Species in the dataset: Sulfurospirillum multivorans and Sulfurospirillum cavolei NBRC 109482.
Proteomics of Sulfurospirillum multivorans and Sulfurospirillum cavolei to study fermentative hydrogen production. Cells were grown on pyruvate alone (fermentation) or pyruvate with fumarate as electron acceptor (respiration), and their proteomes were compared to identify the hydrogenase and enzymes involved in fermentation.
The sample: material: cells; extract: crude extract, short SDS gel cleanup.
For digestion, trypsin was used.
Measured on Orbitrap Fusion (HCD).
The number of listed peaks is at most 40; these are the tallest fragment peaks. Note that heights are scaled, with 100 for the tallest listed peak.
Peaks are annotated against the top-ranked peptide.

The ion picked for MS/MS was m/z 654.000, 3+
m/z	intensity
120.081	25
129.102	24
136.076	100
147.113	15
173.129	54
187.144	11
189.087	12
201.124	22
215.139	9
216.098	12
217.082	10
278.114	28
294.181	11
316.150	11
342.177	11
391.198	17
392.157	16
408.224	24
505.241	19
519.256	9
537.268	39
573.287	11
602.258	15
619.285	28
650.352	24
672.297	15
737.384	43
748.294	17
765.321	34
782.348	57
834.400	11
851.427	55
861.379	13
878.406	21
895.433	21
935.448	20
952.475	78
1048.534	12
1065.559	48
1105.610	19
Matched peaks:
imm F: 120.081
y1-H2O: 129.102
imm Y: 136.076
y1: 147.113
internal-SI-CO: 173.129
internal-IT-CO: 187.144
internal-SI: 201.124
internal-IT: 215.139
internal-TN: 216.098
b2: 278.114
y2: 294.181
internal-NNI: 342.177
y3-NH3: 391.198
b3: 392.157
y3: 408.224
b4: 505.241
y4-H2O: 519.256
y4: 537.268
b5-NH3: 602.258
b5: 619.285
y5: 650.352
y6: 737.384
b6-NH3: 765.321
b6: 782.348
y7-NH3: 834.400
y7: 851.427
b7-NH3: 878.406
b7: 895.433
y8-NH3: 935.448
y8: 952.475
y9-NH3: 1048.534
y9: 1065.559
Proposed sequence: YNNINYIITNSIENFK [0.99]
Calculated mass: 1958.9738 Da | Share of listed intensity explained: 89% | From protein: Thiol-disulfide oxidoreductase ResA-like protein (SMUL_1122, A0AA86AMX0) | Position in protein: 123-138 | Species: Sulfurospirillum multivorans | Measured neutral mass: 1958.978 Da